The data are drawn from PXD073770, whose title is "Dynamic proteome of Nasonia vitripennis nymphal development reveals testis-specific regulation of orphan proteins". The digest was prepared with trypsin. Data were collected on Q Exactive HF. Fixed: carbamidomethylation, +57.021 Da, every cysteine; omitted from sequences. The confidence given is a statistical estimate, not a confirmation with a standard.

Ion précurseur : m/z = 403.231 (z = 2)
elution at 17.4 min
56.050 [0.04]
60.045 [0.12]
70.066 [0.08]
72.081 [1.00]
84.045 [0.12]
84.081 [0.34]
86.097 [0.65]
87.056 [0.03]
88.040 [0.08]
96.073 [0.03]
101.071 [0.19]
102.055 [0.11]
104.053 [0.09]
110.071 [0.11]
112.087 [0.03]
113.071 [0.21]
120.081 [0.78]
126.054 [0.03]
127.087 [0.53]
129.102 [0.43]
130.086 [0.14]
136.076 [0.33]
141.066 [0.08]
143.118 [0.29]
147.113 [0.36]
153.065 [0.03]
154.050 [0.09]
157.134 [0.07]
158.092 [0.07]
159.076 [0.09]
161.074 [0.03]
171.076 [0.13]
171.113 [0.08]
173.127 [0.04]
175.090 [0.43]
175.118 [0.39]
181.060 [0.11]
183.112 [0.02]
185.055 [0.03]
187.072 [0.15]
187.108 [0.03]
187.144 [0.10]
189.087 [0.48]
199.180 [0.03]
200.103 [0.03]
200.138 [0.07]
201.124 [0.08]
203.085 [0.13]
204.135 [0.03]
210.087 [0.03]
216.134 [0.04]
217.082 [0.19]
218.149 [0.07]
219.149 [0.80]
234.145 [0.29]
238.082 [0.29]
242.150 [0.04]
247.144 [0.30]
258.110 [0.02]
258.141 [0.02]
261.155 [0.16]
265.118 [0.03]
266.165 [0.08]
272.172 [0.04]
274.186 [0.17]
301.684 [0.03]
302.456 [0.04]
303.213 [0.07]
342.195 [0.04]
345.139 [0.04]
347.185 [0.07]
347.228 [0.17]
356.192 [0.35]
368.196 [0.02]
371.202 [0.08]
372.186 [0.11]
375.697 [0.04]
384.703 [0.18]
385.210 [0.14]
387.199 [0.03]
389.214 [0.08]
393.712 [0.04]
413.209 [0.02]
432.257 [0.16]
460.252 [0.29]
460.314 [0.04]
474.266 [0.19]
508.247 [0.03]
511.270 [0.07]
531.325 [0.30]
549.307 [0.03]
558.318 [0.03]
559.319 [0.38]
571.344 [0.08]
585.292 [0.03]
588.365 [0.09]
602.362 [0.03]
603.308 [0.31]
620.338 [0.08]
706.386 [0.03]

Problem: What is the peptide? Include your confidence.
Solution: {"VFVAQNK": "firm"}

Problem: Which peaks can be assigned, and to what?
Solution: Imm-V at 72.081, Imm-Q-NH3 at 84.045, Imm-K-NH3 at 84.081, Imm-N at 87.056, Imm-Q at 101.071, Imm-F at 120.081, y1-H2O+ at 129.102, y1-NH3+ at 130.086, y1+ at 147.113, a2+ at 219.149, b2+ at 247.144, y2+ at 261.155, y3-H2O+ at 371.202, y3-NH3+ at 372.186, y3+ at 389.214, y4+ at 460.252, y5+ at 559.319, y6+ at 706.386

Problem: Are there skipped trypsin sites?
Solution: Missed cleavages: none.

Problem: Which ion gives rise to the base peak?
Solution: Peak at m/z 72.081, assigned Imm-V: the immonium ion of valine.